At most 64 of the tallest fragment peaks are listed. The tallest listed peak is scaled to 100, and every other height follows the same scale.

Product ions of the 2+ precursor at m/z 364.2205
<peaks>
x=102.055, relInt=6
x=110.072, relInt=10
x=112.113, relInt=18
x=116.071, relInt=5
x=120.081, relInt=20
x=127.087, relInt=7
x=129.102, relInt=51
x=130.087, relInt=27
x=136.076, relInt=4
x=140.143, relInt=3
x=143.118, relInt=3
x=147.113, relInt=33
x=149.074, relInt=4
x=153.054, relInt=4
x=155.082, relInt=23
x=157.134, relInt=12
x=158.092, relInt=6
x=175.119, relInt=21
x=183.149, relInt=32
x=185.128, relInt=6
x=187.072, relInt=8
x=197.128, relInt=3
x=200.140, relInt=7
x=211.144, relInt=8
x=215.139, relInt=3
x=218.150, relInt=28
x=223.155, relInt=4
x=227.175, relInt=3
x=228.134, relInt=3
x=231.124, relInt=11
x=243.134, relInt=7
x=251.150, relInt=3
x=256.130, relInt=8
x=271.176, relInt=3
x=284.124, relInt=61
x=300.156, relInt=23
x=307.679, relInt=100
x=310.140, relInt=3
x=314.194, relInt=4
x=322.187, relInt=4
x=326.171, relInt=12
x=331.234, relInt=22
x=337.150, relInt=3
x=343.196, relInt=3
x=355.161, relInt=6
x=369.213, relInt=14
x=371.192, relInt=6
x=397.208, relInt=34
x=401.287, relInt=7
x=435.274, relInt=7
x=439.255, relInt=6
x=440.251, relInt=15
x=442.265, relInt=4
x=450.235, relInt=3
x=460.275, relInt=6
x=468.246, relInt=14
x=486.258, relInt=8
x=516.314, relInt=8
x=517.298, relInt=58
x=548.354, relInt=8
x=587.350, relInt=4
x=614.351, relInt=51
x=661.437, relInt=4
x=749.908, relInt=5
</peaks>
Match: LPDAAIK (confidence 0.50) / IPDAALK (confidence 0.50)
Leucine and isoleucine cannot be told apart here.
Neutral mass: 726.426 Da
Assigned peaks (first sequence): 129.102 -> y(1)-H2O, 130.087 -> y(1)-NH3, 147.113 -> y(1), 157.134 -> int AI-CO, 183.149 -> a(2), 185.128 -> int AI, 187.072 -> int DA, 211.144 -> b(2), 284.124 -> int PDA, 307.679 -> y(6)(2+), 326.171 -> b(3), 331.234 -> y(3), 355.161 -> int PDAA, 369.213 -> a(4), 371.192 -> int DAAI, 397.208 -> b(4), 440.251 -> a(5), 450.235 -> b(5)-H2O, 468.246 -> b(5), 517.298 -> y(5), 614.351 -> y(6)

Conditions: Origin (species): Macrostomum lignano. The sample: strain: DV1. The protease used was trypsin. Fragment spectra were generated by HCD and measured on Q Exactive.